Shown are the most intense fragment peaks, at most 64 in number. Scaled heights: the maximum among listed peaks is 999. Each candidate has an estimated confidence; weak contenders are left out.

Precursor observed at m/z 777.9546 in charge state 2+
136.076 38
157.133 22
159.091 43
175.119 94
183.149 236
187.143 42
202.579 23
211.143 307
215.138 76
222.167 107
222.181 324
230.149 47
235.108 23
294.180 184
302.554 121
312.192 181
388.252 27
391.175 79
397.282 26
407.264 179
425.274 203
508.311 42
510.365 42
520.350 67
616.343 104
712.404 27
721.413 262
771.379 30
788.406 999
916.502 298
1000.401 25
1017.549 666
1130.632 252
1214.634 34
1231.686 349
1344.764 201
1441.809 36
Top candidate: IPITITKPMAVTNR, very strong, 99%
Modified residues: none
Molecular formula: C69H123N19O19S
Intensity explained: 84%
Backbone bonds with an ion: 8 of 13
Residues whose order the peaks leave open: P8-N13
Fragment matches:
* 788.406 = y7
* 1017.549 = y9
* 1231.686 = y11
* 211.143 = b2
* 916.502 = y8
* 721.413 = y13^2
* 1130.632 = y10
* 183.149 = a2
* 425.274 = b4
* 1344.764 = y12
* 294.180 = PIT-18 internal
* 312.192 = PIT internal
* 407.264 = b4-18
* 616.343 = y11^2
* 175.119 = y1
* 215.138 = IT internal
* 520.350 = b5-18
* 230.149 = TK internal
* 187.143 = IT-28 internal
* 1441.809 = y13
* 771.379 = y7-17
* 712.404 = y13-18^2
* 397.282 = a4

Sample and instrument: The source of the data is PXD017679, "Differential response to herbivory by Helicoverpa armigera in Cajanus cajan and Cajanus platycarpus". The sample was obtained from Cajanus cajan. Sample details: material: leaf. Digest: trypsin. The data come from Q Exactive HF.